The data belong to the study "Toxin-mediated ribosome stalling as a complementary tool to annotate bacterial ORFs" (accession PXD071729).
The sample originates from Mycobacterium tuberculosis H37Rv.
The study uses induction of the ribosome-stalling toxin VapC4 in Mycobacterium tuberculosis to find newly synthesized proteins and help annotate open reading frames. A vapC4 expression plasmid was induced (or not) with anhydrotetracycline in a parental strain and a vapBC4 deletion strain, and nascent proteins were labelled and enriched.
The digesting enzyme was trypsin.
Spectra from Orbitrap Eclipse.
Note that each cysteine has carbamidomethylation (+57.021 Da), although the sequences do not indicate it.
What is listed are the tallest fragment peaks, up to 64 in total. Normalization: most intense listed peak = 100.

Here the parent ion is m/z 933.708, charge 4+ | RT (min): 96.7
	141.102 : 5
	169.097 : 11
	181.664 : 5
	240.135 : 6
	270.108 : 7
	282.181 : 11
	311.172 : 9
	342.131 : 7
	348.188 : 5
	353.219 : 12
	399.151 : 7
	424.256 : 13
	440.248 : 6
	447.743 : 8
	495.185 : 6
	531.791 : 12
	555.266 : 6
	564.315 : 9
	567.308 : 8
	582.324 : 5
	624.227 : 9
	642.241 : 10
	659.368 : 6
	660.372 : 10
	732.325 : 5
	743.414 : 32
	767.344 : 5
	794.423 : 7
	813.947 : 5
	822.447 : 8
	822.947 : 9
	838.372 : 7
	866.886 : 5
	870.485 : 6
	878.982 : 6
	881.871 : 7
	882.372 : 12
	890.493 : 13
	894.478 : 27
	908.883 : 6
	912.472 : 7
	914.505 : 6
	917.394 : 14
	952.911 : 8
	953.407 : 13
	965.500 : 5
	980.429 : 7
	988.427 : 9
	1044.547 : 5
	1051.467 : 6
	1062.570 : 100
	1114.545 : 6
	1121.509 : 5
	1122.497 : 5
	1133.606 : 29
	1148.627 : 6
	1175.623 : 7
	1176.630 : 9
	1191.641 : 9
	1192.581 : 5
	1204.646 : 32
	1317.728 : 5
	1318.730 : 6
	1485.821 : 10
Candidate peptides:
#1 DGAGPDEPDDPWRDPAAAAALGTPALAAPAPHGALAGSGK, 0.90
Formula: C162H247N47O55 | Calculated mass: 3730.7976 Da | Source protein: Probable serine protease HtrA1 (htrA1, O06291) | Protein positions: 125-164 | Species: Mycobacterium tuberculosis | Neutral mass: 3730.803 Da | Order taken from the database: D1-E7, P8-A17, G22-T23, P24-A25, P29-A30, P31-H32, G33-A36, G37-K40
Marked peaks:
	141.102 : 5 <int. PA-CO>
	169.097 : 11 <int. PA>
	181.664 : 5 <?>
	240.135 : 6 <int. PAA>
	270.108 : 7 <int. GPD>
	282.181 : 11 <int. PAL>
	311.172 : 9 <int. PAAA>
	342.131 : 7 <int. PDE>
	348.188 : 5 <y4>
	353.219 : 12 <int. PALA>
	399.151 : 7 <int. GPDE>
	424.256 : 13 <int. PALAA>
	440.248 : 6 <?>
	447.743 : 8 <y10++>
	495.185 : 6 <b6-H2O>
	531.791 : 12 <y12++>
	555.266 : 6 <int. DPWR>
	564.315 : 9 <?>
	567.308 : 8 <y13++>
	582.324 : 5 <?>
	624.227 : 9 <b7-H2O>
	642.241 : 10 <b7>
	659.368 : 6 <y15++>
	660.372 : 10 <y8>
	732.325 : 5 <?>
	743.414 : 32 <y17++>
	767.344 : 5 <int. PDDPWR>
	794.423 : 7 <?>
	813.947 : 5 <?>
	822.447 : 8 <y19++>
	822.947 : 9 <y19++ isotope>
	838.372 : 7 <?>
	866.886 : 5 <?>
	870.485 : 6 <y20-NH3++>
	878.982 : 6 <y20++>
	881.871 : 7 <b17++>
	882.372 : 12 <b17++ isotope>
	890.493 : 13 <?>
	894.478 : 27 <y10>
	908.883 : 6 <b18-NH3++>
	912.472 : 7 <?>
	914.505 : 6 <y21++>
	917.394 : 14 <b18++>
	952.911 : 8 <b19++>
	953.407 : 13 <b19++ isotope>
	965.500 : 5 <?>
	980.429 : 7 <?>
	988.427 : 9 <b20++>
	1044.547 : 5 <?>
	1051.467 : 6 <?>
	1062.570 : 100 <y12>
	1114.545 : 6 <?>
	1121.509 : 5 <?>
	1122.497 : 5 <?>
	1133.606 : 29 <y13>
	1148.627 : 6 <?>
	1175.623 : 7 <?>
	1176.630 : 9 <?>
	1191.641 : 9 <?>
	1192.581 : 5 <?>
	1204.646 : 32 <y14>
	1317.728 : 5 <y15>
	1318.730 : 6 <y15 isotope>
	1485.821 : 10 <y17>